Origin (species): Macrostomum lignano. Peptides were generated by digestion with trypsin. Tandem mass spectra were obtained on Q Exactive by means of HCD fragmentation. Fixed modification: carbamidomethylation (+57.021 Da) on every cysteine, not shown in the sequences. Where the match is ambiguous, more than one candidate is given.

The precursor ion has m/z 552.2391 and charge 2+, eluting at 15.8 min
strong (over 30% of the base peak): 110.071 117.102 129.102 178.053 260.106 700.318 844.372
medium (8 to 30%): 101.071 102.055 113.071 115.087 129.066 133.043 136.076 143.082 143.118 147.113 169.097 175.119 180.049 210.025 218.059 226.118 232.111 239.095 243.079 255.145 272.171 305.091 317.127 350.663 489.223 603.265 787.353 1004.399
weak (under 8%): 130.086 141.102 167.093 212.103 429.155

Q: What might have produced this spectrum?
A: VCGSPNGCPR
Match confidence: 99%

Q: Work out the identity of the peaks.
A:
m/z 700.318: y6+
m/z 844.372: y8+
m/z 260.106: b2+
m/z 305.091: int(CGS)
m/z 218.059: int(CG)
m/z 232.111: a2+
m/z 787.353: y7+
m/z 350.663: y6++
m/z 175.119: y1+
m/z 1004.399: y9+
m/z 272.171: y2+
m/z 317.127: b3+
m/z 489.223: y4+
m/z 133.043: imm C(cam)
m/z 255.145: y2-NH3+
m/z 603.265: y5+
m/z 429.155: int(PNGC)
m/z 212.103: int(PN)